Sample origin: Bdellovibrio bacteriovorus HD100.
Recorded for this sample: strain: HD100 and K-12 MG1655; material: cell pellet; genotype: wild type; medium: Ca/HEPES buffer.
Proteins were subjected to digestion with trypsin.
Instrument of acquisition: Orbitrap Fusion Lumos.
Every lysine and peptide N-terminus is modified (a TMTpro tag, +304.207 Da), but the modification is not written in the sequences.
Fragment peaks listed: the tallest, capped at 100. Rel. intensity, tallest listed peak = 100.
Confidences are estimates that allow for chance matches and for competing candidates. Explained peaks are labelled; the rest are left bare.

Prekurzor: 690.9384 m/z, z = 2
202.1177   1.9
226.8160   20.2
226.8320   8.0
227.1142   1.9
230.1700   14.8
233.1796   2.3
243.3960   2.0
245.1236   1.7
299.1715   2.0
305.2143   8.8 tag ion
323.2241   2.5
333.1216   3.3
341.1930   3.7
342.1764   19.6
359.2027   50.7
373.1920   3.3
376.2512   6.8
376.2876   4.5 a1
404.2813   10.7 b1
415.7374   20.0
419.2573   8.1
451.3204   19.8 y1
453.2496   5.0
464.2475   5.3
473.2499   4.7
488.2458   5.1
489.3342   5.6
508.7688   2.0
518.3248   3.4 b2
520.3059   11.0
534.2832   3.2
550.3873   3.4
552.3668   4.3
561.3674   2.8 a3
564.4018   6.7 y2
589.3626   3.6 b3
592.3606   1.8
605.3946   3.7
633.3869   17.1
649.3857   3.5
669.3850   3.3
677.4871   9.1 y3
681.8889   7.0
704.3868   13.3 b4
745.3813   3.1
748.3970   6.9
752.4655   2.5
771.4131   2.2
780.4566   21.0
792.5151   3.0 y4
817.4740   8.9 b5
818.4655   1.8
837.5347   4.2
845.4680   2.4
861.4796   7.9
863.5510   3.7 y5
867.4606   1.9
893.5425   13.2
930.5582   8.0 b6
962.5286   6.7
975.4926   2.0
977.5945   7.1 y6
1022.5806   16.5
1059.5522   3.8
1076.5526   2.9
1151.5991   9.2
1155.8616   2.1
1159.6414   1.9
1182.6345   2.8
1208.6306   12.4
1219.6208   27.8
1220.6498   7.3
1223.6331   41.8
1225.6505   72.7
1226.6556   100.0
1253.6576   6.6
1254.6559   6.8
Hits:
#1 VNADLIK 85%
Mods: only the fixed ones | Theoretical neutral mass: 1379.8633 Da | Matched intensity: 15% | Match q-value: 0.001 | Protein: phosphatidylserine decarboxylase (psd, Q6MLZ2) | Residues: 281-287 | Protein's organism: Bdellovibrio bacteriovorus | Precursor neutral mass: 1379.862 Da | Residues whose order the peaks leave open: none
Probably mixed in: NTIFLEPSR, 2+, precursor 690.89. Ions: 359.2027 y3, 488.2458 y4, 520.3059 b2, 633.3869 b3, 748.3970 y6, 780.4566 b4, 861.4796 y7, 893.5425 b5, 962.5286 y8, 1022.5806 b6